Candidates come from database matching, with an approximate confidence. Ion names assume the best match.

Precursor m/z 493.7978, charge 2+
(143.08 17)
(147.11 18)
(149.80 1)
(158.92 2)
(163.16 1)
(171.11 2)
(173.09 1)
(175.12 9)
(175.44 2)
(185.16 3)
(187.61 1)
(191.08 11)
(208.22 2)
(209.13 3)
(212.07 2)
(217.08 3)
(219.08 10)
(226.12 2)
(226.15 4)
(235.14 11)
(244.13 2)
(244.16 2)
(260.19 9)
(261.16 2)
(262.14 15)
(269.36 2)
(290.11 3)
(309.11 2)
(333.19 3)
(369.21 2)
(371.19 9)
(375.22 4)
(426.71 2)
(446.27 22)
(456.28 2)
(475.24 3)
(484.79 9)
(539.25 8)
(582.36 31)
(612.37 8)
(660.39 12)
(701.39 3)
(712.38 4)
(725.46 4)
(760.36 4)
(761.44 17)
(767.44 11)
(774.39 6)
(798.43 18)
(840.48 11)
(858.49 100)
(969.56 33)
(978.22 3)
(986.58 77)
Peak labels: 858.49 (y8); 986.58 (precursor); 147.11 (y1); 761.44 (y7); 262.14 (y2); 660.39 (y6); 840.48 (b8); 371.19 (internal-PTTA); 484.79 (precursor-H2O++); 612.37 (b6); 226.15 (b2); 375.22 (y3); 725.46 (b7); 209.13 (b2-NH3); 244.13 (y2-H2O)
Call: KPTTALLDK (secure, 99%)
Chemical formula: C44H79N11O14
Calculated mass: 985.5808 Da
Bond coverage: 6 of 8
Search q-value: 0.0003
Taxon: Homo sapiens
Precursor neutral mass: 985.581 Da

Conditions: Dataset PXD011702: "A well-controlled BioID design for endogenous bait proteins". Sampled organism(s): Homo sapiens. Sample conditions: strain: HCT116; material: cells; treatment: doxorubicin and biotin; dose: doxorubicin 1 µM; biotin 50 µM; time: 24 h; medium: McCoy's 5A with dialyzed FBS; extract: streptavidin enrichment of biotinylated proteins. Cleaved with trypsin. Data acquired on Q Exactive. Fragment peaks have been charge-reduced to 1+ wherever their charge could be determined.